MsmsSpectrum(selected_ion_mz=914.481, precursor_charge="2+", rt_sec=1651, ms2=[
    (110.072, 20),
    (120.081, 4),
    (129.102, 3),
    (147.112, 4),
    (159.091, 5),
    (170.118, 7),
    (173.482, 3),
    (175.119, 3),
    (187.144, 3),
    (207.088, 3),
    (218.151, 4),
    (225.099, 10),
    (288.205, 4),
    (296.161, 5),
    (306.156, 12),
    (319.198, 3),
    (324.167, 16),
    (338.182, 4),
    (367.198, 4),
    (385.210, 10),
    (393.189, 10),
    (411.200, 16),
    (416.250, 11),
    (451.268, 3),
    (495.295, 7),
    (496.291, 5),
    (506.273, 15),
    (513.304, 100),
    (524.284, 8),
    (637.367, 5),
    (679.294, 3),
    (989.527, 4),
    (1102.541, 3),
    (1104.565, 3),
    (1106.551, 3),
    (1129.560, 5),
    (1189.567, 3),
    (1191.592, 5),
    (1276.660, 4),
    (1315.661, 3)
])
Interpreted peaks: Imm-H (110.072) | Imm-F (120.081) | y(1)-H2O+ (129.102) | y(1)+ (147.112) | int(HS-H2O) (207.088) | y(2)+ (218.151) | int(HS) (225.099) | int(PPT) (296.161) | b(3)-H2O+ (306.156) | y(3)+ (319.198) | b(3)+ (324.167) | int(HSL) (338.182) | int(PPTA) (367.198) | b(4)-H2O+ (393.189) | b(4)+ (411.200) | y(4)+ (416.250) | int(HSLI) (451.268) | y(5)-H2O+ (495.295) | a(5)+ (496.291) | b(5)-H2O+ (506.273) | y(5)+ (513.304) | b(5)+ (524.284) | b(6)+ (637.367) | y(8)+ (989.527) | y(9)+ (1104.565) | y(10)+ (1191.592) | b(11)+ (1315.661)
Matches:
1) SVHSLISDFK[hydroxyisobutyryl]DPPTAK (0.90)
Theoretical neutral mass: 1826.9414 Da | Share of listed intensity explained: 84% | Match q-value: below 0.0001 | Stretches of unproven order: S1-H3, F9-D11

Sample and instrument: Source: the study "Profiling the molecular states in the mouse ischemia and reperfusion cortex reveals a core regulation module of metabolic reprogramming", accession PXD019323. Origin (species): Mus musculus. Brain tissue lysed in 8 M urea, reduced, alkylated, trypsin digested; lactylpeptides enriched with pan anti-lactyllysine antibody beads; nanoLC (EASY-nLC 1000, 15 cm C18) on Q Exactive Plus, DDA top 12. Protease used: trypsin. Instrument used: Q Exactive Plus. Fragmentation used: HCD.